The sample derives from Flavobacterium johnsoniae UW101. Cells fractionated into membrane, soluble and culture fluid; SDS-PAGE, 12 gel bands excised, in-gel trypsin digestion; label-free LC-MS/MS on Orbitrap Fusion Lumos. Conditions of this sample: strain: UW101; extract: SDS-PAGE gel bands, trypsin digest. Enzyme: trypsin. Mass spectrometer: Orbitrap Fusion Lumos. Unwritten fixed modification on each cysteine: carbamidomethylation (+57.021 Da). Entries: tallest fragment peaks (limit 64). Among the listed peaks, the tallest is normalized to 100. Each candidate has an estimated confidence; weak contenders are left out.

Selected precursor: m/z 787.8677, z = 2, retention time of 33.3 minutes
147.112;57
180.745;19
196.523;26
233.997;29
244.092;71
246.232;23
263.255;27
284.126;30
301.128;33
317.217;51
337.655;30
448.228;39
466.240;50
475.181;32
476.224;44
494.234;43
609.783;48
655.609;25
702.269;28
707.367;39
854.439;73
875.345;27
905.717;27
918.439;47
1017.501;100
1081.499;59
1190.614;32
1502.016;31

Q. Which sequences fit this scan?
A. {"ENLHYFGSM[+15.9949]YGLK": "99%"}

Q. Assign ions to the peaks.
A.
ion	m/z
y1	147.112
b2	244.092
y3	317.217
a4	466.240
b4-H2O	476.224
b4	494.234
y10^2	609.783
y7-CH4SO	707.367
y8-CH4SO	854.439
y8	918.439
y9-CH4SO	1017.501
y9	1081.499